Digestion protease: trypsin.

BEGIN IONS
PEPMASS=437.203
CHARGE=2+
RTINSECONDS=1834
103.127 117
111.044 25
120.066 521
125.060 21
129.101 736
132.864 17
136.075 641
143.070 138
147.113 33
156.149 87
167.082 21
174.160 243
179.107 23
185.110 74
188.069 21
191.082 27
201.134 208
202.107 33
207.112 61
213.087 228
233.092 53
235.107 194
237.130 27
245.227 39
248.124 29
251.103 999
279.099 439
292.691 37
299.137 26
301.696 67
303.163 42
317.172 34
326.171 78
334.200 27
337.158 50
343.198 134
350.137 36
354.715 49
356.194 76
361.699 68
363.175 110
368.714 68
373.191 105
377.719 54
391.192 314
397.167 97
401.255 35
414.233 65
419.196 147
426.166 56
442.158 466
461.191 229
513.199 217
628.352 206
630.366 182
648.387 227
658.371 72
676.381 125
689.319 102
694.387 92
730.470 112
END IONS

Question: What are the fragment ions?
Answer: {"120.066": "y1", "248.124": "y2", "279.099": "b2", "442.158": "b3", "513.199": "b4", "343.198": "y3-18", "414.233": "y4-18", "251.103": "a2", "136.075": "imm(Y)"}

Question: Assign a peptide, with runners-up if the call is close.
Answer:
1) DYYALQT (confidence 90%)

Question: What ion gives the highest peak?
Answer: What appears at m/z 251.103 is a2, namely the first 2 residues (DY), charge 1+, minus CO.